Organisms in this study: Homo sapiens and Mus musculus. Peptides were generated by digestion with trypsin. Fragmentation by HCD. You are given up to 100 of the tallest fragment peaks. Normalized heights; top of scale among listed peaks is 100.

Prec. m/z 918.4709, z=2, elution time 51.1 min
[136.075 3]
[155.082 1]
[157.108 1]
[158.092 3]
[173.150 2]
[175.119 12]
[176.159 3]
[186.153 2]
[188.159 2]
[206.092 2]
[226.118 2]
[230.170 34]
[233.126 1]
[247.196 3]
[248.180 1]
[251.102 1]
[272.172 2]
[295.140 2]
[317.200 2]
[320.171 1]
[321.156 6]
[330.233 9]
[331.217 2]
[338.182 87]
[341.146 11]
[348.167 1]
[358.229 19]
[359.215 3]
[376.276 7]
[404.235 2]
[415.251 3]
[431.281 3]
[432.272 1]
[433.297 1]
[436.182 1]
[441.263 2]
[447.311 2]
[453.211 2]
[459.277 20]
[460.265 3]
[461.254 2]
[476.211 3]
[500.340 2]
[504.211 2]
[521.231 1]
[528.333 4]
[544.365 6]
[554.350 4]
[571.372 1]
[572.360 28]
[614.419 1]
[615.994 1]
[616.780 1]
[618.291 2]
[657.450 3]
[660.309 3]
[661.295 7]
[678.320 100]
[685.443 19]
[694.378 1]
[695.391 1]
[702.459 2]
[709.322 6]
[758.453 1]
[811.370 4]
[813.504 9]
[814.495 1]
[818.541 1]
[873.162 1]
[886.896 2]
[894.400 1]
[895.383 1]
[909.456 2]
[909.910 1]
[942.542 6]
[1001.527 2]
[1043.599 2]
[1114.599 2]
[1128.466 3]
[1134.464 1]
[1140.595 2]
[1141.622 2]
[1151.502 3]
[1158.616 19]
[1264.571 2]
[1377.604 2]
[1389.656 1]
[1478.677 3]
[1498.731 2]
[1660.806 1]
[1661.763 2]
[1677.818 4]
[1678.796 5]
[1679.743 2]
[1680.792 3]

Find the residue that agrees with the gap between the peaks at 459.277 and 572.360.
gap=113.083; residue=leucine or isoleucine (L/I); residue mass=113.084

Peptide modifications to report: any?
Yes, namely a TMT 6/10/11-plex tag on the N-terminus.

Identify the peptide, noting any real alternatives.
(+229.16)-QTLIQETDPGADYR
Reliability: almost certain, 99%

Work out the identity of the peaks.
136.075 [Imm-Y], 155.082 [PG internal], 157.108 [y1-H2O], 158.092 [y1-NH3], 175.119 [y1], 226.118 [PGA internal], 230.170 [intact tag], 320.171 [y2-H2O], 321.156 [y2-NH3], 330.233 [a1], 338.182 [y2], 341.146 [DPGA internal], 358.229 [b1], 431.281 [a2], 436.182 [y3-NH3], 441.263 [b2-H2O], 453.211 [y3], 459.277 [b2], 504.211 [PGADY internal], 544.365 [a3], 554.350 [b3-H2O], 572.360 [b3], 657.450 [a4], 660.309 [y6-H2O], 661.295 [y6-NH3], 678.320 [y6], 685.443 [b4], 813.504 [b5], 894.400 [y8], 909.456 [p-H2O++], 942.542 [b6], 1043.599 [b7], 1134.464 [y10-NH3], 1140.595 [b8-H2O], 1151.502 [y10], 1158.616 [b8], 1264.571 [y11]